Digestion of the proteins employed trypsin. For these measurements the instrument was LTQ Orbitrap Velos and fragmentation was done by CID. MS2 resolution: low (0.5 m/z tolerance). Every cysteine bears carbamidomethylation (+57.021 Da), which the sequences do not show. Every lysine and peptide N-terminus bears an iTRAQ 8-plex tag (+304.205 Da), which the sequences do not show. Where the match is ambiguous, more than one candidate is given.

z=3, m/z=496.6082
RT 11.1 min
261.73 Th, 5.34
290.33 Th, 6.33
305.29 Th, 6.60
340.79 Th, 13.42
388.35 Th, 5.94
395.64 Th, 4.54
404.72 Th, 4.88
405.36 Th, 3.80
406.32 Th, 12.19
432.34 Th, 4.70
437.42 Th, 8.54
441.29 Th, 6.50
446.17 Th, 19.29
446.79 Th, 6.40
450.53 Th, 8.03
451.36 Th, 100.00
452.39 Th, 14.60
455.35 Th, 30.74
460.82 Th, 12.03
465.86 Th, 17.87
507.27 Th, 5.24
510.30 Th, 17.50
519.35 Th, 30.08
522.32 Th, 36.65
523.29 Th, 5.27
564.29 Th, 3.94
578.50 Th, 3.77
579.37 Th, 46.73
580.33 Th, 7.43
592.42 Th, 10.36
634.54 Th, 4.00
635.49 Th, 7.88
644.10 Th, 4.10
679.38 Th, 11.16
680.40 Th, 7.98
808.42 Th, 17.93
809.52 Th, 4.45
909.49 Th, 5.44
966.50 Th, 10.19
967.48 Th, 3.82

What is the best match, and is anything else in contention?
TTGDETGAK
Conf.: firm
Not ruled out: none in contention

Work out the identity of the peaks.
261.73,y2++
290.33,y3++
404.72,b5++
405.36,y5++
406.32,b1
446.17,b6-H2O++
451.36,y1
452.39,y1 iso1
455.35,b6++
507.27,b2
510.30,b8-H2O++
519.35,b8++
522.32,y2
523.29,y2 iso1
564.29,b3
579.37,y3
580.33,y3 iso1
679.38,b4
808.42,b5
909.49,b6
966.50,b7
967.48,b7 iso1

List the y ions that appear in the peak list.
y1, y2, y3 and y5.

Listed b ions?
b1, b2, b3, b4, b5, b6, b7 and b8.

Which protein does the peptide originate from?
Small ribosomal subunit protein eS1 (Rps3a, P49242, Rattus norvegicus), residues 241 to 249 (not unique: other genes encoding it, 2).